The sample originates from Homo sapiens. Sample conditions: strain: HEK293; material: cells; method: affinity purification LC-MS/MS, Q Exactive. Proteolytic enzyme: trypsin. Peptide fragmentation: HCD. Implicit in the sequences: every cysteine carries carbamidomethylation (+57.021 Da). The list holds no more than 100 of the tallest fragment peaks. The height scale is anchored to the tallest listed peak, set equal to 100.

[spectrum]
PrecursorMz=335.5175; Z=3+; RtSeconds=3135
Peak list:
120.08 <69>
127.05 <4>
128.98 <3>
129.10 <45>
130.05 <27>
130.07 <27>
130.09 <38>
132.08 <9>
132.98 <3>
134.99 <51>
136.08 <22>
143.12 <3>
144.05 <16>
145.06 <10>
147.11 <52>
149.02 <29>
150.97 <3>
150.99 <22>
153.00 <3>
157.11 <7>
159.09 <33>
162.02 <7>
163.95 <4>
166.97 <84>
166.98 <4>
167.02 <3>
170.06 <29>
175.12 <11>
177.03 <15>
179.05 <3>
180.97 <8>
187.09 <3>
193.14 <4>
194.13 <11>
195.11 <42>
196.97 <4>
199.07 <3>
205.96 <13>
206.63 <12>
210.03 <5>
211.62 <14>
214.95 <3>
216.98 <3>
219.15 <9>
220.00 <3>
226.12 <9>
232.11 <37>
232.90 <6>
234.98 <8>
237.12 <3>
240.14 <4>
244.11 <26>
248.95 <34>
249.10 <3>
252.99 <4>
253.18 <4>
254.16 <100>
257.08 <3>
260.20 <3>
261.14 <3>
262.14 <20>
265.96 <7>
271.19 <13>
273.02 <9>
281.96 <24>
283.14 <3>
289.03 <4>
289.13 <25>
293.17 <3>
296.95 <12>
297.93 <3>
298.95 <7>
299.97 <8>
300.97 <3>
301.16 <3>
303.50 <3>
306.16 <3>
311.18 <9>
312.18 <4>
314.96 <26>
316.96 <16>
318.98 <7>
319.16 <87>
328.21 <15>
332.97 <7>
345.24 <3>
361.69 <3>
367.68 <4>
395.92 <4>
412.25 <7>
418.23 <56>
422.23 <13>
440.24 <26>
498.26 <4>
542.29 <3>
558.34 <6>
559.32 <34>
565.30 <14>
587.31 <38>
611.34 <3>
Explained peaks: y1 +K = 147.11 | y2 +D = 262.14 | y3 +G = 319.16 | y4 +V = 418.23 | y5 +F = 565.30 | b2 +RP = 254.16 | b3 +W = 440.24 | b4 +F = 587.31 | y1-H2O = 129.10 | y1-NH3 = 130.09 | y3-H2O = 301.16 | y6-NH3^2+ = 367.68 | b3-H2O = 422.23 | b3-H2O^2+ = 211.62 | a3 = 412.25 | a4 = 559.32 | F immonium = 120.08 | W immonium = 159.09
Sequences that fit:
  RPWFVGDK: 0.99
Mods: none
Matched intensity: 42%
Bonds covered: 6 of 7
Protein match: Glutathione S-transferase Mu 4 (GSTM4, Q03013)
Position in protein: 145-152
Protein's organism: Homo sapiens
Measured neutral mass: 1003.531 Da
Order taken from the database: R1-P2